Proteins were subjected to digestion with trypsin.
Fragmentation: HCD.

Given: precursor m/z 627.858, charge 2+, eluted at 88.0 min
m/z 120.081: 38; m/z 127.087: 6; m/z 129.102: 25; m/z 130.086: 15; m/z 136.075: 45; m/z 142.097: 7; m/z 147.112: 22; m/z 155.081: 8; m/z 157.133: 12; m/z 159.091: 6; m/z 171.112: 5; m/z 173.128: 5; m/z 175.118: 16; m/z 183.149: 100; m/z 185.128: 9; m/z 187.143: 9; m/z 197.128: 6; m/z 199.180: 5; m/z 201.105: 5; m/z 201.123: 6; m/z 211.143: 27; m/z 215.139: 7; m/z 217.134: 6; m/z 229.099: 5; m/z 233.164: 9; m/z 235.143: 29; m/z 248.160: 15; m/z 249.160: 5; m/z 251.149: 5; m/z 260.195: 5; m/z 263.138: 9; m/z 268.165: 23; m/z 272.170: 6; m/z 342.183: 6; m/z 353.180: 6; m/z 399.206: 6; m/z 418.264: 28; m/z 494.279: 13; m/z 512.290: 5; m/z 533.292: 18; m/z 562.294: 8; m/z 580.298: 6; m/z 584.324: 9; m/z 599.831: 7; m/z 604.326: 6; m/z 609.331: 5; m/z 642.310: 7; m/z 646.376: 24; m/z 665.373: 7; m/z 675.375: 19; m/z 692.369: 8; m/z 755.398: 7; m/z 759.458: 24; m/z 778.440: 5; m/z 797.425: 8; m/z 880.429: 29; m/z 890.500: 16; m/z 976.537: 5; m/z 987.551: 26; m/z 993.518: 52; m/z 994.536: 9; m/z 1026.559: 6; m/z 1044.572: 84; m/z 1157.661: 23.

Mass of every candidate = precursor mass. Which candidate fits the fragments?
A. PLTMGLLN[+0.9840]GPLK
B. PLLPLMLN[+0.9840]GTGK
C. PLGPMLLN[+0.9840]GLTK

Select C (PLGPMLLN[+0.9840]GLTK).

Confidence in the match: 0.99
Fragment ions:
y1 +K 147.112
y2 +T 248.160
y4 +GL 418.264
y5 +N[+0.9840] 533.292
y6 +L 646.376
y7 +L 759.458
y8 +M 890.500
y9 +P 987.551
y9^2+ 494.279
y10 +G 1044.572
y11 +L 1157.661
b2 +PL 211.143
b3 +G 268.165
y1-H2O 129.102
y1-NH3 130.086
y10-H2O 1026.559
a2 183.149
int(GP-CO) 127.087
int(GP) 155.081
int(LG) 171.112
int(LT-CO) 187.143
int(LT-H2O) 197.128
int(PM-CO) 201.105
int(LT) 215.139
int(PM) 229.099
int(PML) 342.183
int(LGPM) 399.206